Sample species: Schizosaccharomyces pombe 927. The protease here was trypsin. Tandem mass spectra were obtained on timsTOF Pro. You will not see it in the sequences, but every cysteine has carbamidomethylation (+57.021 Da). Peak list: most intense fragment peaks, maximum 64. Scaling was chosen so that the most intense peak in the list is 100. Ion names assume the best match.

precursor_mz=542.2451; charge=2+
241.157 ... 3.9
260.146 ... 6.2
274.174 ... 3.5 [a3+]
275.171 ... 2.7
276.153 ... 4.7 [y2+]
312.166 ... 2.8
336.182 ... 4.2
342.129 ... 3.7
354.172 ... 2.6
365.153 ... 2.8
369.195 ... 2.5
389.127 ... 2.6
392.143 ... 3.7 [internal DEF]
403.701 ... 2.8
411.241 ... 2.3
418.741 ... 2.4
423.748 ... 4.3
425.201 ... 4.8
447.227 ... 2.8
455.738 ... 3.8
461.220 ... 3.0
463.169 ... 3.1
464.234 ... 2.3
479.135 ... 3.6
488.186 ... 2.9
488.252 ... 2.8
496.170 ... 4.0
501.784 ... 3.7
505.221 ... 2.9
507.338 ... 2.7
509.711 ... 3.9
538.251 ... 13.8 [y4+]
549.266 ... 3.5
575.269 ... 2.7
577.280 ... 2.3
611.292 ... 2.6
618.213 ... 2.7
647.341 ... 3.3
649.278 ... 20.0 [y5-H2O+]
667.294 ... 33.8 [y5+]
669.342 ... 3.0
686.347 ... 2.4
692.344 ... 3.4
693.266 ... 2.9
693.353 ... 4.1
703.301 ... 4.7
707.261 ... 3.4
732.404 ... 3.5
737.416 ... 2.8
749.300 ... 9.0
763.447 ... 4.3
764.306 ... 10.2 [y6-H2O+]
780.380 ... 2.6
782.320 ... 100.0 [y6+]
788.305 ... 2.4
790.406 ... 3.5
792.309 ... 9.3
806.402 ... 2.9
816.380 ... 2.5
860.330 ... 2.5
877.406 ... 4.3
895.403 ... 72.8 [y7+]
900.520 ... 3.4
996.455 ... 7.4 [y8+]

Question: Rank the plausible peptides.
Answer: STIDEFDEK - 99%